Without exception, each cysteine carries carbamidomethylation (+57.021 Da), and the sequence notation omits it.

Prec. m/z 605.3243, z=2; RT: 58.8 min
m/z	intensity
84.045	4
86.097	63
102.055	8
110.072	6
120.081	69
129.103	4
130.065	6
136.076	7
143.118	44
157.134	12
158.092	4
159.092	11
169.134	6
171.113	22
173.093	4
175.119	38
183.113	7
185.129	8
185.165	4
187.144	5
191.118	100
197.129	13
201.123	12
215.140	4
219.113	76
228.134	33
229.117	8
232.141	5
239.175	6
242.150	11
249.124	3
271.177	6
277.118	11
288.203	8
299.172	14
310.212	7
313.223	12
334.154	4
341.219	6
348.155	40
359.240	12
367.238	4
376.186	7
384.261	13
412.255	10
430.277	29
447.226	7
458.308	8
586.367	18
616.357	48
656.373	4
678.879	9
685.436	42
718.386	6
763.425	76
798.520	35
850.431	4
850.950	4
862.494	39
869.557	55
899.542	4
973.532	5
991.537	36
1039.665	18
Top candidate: AFEVFWAALR
Certainty: firm, 99%
Alternatives: none close
Mods: none; Calculated mass: 1208.6342 Da; Bond coverage: 8 of 9; Neutral mass: 1208.634 Da; Residues whose order the peaks leave open: A1-F2
Fragment matches:
ion	m/z
y1	175.12
y2	288.20
y3	359.24
y4	430.28
y5	616.36
y6	763.43
y7	862.49
y8	991.54
b2	219.11
b3	348.16
b4	447.23
y1-NH3	158.09
y2-NH3	271.18
y8-H2O	973.53
a2	191.12
AL-CO internal	157.13
AL internal	185.13
EV-CO internal	201.12
EV internal	229.12
FE-CO internal	249.12
FE internal	277.12
FW internal	334.15
FEV internal	376.19
imm. E-H2O	84.05
imm. L/I	86.10
imm. E	102.06
imm. F	120.08
imm. W	159.09
Probable co-eluting peptide: GIGLAIVQALVR (2+, m/z 605.39): b2 171.11, b3 228.13, b4 341.22, b5 412.26, y4 458.31, y5 586.37, y6 685.44, y7 798.52, y8 869.56, y10 1039.67

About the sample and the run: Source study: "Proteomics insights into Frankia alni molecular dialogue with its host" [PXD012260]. The sample derives from Frankia alni ACN14a. Recorded for this sample: strain: ACN14a. Digestion: trypsin. The instrument in this experiment was Q Exactive.